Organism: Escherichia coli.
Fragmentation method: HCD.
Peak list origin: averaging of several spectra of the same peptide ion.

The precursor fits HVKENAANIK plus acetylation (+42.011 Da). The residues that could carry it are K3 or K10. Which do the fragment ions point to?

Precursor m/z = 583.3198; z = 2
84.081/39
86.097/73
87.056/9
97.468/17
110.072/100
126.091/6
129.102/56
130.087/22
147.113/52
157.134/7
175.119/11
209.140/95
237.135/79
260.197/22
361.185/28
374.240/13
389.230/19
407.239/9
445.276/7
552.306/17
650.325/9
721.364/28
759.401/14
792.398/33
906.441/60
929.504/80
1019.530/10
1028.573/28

y1 at 147.113, b7 at 792.398 and b8 at 906.441 can be explained by K3 but not by K10. The answer is K3, corresponding to HVK(ac)ENAANIK.

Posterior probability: 0.99
Peak annotations: [(110.072, "imm. H"), (209.140, "a2"), (929.504, "y8"), (237.135, "b2"), (86.097, "imm. L/I"), (906.441, "b8"), (129.102, "y1-H2O"), (147.113, "y1"), (84.081, "imm. K-NH3"), (792.398, "b7"), (1028.573, "y9"), (361.185, "b6++"), (721.364, "b6"), (130.087, "y1-NH3"), (260.197, "y2"), (389.230, "b3-H2O"), (759.401, "y7"), (374.240, "y3"), (1019.530, "b9"), (407.239, "b3"), (650.325, "b5"), (87.056, "imm. N"), (445.276, "y4"), (126.091, "imm. K(ac)-NH3")]